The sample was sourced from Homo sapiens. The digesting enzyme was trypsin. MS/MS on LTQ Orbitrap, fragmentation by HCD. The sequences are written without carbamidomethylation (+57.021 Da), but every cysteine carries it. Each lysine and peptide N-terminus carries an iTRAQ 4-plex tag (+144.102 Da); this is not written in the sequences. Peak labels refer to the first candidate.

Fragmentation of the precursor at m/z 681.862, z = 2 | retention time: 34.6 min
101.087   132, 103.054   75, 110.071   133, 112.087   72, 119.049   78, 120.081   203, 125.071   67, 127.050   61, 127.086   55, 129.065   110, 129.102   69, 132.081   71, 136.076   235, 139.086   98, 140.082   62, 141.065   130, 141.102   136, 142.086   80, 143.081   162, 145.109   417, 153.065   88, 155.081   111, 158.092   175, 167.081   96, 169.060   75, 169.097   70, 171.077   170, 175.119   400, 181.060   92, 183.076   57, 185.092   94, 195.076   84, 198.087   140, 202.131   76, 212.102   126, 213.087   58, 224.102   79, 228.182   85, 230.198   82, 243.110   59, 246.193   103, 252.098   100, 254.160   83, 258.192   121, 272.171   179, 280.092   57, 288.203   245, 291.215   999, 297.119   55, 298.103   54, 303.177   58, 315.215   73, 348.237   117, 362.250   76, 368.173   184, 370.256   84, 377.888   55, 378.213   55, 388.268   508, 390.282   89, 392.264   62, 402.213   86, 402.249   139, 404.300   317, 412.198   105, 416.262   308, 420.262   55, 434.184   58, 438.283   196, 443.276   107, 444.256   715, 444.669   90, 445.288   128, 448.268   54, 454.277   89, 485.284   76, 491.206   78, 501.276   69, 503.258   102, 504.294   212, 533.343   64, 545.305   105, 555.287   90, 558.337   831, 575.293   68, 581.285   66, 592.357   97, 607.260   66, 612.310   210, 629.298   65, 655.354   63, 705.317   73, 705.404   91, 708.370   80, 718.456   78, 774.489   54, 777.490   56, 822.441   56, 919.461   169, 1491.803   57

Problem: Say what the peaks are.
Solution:
175.119: y1 +R
288.203: y2 +I
545.305: y5 +GAE
708.370: y6 +Y
919.461: y8 +PN
258.192: b1 +L
315.215: b2 +G
444.256: b3 +E
655.354: b5 +PN
158.092: y1-17
230.198: a1
416.262: a3
112.087: immonium R-17
136.076: immonium Y
145.109: cleaved tag

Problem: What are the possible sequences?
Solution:
1. LGEPNYGAEIR (99%)

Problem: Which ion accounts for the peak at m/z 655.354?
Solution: The signal at m/z 655.354 is annotated b5: the first 5 residues (LGEPN), charge 1+.

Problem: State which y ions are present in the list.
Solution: y1, y2, y5, y6 and y8.

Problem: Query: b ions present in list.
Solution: b1, b2, b3 and b5.

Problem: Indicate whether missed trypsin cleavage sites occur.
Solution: No missed sites.